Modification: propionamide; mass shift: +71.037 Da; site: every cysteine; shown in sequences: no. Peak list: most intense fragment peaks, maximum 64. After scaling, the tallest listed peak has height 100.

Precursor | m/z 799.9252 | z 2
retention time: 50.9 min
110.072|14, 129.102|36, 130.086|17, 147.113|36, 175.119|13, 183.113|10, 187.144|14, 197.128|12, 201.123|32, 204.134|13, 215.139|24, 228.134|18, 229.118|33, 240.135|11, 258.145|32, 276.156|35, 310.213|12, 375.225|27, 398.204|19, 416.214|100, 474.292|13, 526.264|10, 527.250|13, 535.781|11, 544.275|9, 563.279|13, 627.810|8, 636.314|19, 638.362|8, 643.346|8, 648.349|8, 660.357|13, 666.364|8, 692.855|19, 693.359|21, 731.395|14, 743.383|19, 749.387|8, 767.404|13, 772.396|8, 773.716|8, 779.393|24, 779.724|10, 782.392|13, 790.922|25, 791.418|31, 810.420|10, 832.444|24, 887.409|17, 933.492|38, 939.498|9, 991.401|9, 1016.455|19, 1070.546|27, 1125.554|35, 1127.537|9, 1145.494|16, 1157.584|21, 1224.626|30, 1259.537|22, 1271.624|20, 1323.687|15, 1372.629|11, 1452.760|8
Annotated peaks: 147.113 (y1 +K) | 276.156 (y2 +E) | 375.225 (y3 +V) | 474.292 (y4 +V) | 660.357 (y6 +GE) | 731.395 (y7 +A) | 832.444 (y8 +T) | 933.492 (y9 +T) | 1070.546 (y10 +H) | 535.781 (y10++) | 1157.584 (y11 +S) | 1271.624 (y12 +N) | 636.314 (y12++) | 692.855 (y13++ +I) | 743.383 (y14++ +T) | 215.139 (b2 +IT) | 666.364 (b6) | 767.404 (b7 +T) | 939.498 (b9 +TA) | 1125.554 (b11 +GE) | 563.279 (b11++) | 1224.626 (b12 +V) | 1323.687 (b13 +V) | 129.102 (y1-H2O) | 130.086 (y1-NH3) | 258.145 (y2-H2O) | 627.810 (y12-NH3++) | 197.128 (b2-H2O) | 310.213 (b3-H2O) | 648.349 (b6-H2O) | 749.387 (b7-H2O) | 187.144 (a2) | 638.362 (a6) | 790.922 (precursor-H2O++) | 791.418 (precursor-NH3++) | 201.123 (internal-EV-CO) | 228.134 (internal-IN) | 229.118 (internal-EV) | 416.214 (internal-TINS) | 110.072 (Imm-H) | 693.359 (y13++ M+1)
Potential peptides: {"ITINSHTTAGEVVEK": "99%"}
Chemical formula: C68H115N19O25; Calculated monoisotopic mass: 1597.8312 Da; Bond coverage: 13 of 14; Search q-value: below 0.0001; Observed mass: 1597.836 Da; Stretches of unproven order: G10-E11

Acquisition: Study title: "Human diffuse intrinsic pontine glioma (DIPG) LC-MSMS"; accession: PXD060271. The sample analysed here came from Homo sapiens. The protease used was trypsin. The instrument was Q Exactive HF, and the fragmentation method was HCD.